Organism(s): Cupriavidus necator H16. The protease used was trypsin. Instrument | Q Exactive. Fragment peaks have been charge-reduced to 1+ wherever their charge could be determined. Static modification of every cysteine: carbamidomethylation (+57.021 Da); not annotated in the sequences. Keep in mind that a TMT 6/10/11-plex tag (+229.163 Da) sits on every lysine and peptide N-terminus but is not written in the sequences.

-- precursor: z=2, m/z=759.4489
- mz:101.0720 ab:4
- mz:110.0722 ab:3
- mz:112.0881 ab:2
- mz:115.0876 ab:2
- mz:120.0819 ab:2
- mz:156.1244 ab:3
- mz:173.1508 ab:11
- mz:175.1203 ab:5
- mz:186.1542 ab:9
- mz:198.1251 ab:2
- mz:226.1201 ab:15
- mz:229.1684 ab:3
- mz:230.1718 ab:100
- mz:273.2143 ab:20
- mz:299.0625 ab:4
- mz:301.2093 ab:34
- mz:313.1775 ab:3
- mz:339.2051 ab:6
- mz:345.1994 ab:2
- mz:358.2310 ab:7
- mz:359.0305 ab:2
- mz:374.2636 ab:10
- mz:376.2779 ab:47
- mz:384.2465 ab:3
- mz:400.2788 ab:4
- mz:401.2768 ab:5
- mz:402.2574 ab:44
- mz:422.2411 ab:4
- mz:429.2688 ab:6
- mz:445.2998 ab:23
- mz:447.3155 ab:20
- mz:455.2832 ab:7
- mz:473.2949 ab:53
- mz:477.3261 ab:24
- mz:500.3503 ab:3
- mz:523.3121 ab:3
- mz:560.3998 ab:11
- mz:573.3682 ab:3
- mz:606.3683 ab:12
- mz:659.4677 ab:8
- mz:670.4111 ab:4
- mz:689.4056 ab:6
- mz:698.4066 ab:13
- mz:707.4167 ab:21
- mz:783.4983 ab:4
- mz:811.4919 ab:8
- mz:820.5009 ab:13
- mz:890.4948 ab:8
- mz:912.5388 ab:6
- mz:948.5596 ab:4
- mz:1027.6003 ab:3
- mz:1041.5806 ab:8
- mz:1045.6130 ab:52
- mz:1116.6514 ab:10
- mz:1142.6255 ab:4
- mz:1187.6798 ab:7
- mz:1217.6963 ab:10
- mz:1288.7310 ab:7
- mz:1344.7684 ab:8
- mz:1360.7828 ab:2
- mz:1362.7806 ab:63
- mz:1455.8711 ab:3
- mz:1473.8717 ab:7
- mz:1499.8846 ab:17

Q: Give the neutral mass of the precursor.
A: 1516.883 Da, which is the difference m/z − 1.00728 multiplied by 2.

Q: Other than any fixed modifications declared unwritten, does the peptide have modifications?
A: None.

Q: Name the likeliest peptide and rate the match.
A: ATAPQLTETK
Posterior probability: 99%

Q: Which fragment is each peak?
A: 101.0720 = immonium Q | 198.1251 = PQ-CO internal | 226.1201 = PQ internal | 230.1718 = tag ion | 273.2143 = a(1)+ | 301.2093 = b(1)+ | 339.2051 = PQL internal | 374.2636 = a(2)+ | 376.2779 = y(1)+ | 384.2465 = b(2)-H2O+ | 402.2574 = b(2)+ | 445.2998 = a(3)+ | 455.2832 = b(3)-H2O+ | 473.2949 = b(3)+ | 477.3261 = y(2)+ | 523.3121 = y(7)++ | 606.3683 = y(3)+ | 670.4111 = a(5)+ | 689.4056 = y(4)-H2O+ | 698.4066 = b(5)+ | 707.4167 = y(4)+ | 783.4983 = a(6)+ | 811.4919 = b(6)+ | 820.5009 = y(5)+ | 912.5388 = b(7)+ | 948.5596 = y(6)+ | 1027.6003 = y(7)-H2O+ | 1041.5806 = b(8)+ | 1045.6130 = y(7)+ | 1116.6514 = y(8)+ | 1142.6255 = b(9)+ | 1217.6963 = y(9)+

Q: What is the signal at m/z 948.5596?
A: The peak at m/z 948.5596 comes from y(6)+, that is, the last 6 residues (QLTETK), charge 1+.

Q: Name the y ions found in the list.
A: y1, y2, y3, y4, y5, y6, y7, y8 and y9.

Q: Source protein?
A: ABC-type transporter, periplasmic component: HAAT family (livK1, Q0K8G3), residues 125 to 134.